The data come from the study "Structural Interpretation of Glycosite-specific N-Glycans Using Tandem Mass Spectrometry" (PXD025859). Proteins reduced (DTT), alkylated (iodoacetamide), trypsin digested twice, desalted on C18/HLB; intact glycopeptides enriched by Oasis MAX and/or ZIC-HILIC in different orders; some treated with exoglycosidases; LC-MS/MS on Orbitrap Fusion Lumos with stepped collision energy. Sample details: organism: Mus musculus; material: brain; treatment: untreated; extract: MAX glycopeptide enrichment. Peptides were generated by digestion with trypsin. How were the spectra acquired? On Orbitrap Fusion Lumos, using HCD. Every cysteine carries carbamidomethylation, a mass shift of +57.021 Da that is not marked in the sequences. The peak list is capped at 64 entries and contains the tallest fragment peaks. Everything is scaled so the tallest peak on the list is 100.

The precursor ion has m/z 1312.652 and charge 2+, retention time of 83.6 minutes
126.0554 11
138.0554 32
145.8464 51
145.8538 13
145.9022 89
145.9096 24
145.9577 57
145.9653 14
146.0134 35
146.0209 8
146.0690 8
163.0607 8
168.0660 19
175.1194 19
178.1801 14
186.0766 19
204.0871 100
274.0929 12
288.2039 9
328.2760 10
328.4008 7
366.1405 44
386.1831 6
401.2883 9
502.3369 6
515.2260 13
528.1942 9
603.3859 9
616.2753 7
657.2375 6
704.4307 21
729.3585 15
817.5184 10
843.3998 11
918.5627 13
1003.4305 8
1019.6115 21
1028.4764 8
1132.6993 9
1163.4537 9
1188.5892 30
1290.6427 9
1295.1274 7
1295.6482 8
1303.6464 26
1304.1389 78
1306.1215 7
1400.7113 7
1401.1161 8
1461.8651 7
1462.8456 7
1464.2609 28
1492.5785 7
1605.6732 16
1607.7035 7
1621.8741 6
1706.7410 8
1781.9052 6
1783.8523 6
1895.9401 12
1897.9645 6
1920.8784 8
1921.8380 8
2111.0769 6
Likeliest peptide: TFHETLNCCGSNALTTLTTTILR (high, 99%)
PTMs: only the fixed ones
Elemental formula: C110H182N32O38S2
Theoretical neutral mass: 2623.2734 Da
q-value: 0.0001
From protein: CD81 antigen (Cd81, P35762)
Residues: 149-171
Protein's organism: Mus musculus
Precursor neutral mass: 2623.289 Da
Stretches of unproven order: T1-F2, G10-A13
Assigned peaks: 175.1194 (y1), 288.2039 (y2), 386.1831 (b3), 401.2883 (y3), 502.3369 (y4), 515.2260 (b4), 603.3859 (y5), 616.2753 (b5), 704.4307 (y6), 729.3585 (b6), 817.5184 (y7), 843.3998 (b7), 918.5627 (y8), 1003.4305 (b8), 1019.6115 (y9), 1132.6993 (y10), 1163.4537 (b9), 1188.5892 (y21 2+), 1303.6464 (precursor-H2O 2+), 1304.1389 (precursor-NH3 2+), 1605.6732 (b14), 1621.8741 (y15), 1706.7410 (b15), 1781.9052 (y16), 1895.9401 (y17), 1920.8784 (b17)